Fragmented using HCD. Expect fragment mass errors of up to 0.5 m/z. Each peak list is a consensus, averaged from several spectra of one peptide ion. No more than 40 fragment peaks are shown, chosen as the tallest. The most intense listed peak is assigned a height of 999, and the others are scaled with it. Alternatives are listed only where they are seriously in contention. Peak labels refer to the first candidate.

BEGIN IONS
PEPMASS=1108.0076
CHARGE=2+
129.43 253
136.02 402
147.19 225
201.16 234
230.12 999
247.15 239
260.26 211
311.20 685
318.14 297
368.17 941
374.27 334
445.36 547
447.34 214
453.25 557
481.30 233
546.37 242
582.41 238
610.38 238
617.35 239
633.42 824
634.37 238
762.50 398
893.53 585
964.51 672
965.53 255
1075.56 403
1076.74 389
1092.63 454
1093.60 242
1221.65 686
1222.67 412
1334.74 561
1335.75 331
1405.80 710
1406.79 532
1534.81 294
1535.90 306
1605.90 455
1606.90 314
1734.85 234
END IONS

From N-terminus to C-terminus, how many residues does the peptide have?
The peptide has 20 residues.

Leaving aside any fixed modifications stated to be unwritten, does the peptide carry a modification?
The answer is yes: oxidation on M2.

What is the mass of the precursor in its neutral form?
By the relation M = (m/z − 1.00728) × 2, M is 2214.001 Da.

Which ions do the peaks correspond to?
147.19 → y1
260.26 → y2
374.27 → y3
445.36 → y4
633.42 → y6
762.50 → y7
893.53 → y8
964.51 → y9
1092.63 → y10
1221.65 → y11
1334.74 → y12
1405.80 → y13
1534.81 → y14
1605.90 → y15
1734.85 → y16
311.20 → b2
368.17 → b3
481.30 → b4
610.38 → b5
1075.56 → y10-NH3
453.25 → a4
582.41 → a5
634.37 → y6+i
965.53 → y9+i
1093.60 → y10+i
1222.67 → y11+i
1335.75 → y12+i
1406.79 → y13+i
1535.90 → y14+i
1606.90 → y15+i

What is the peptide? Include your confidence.
YM[Oxidation]GLEAEALEQAMEGMANLK
How sure: 99%

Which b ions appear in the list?
b2, b3, b4 and b5.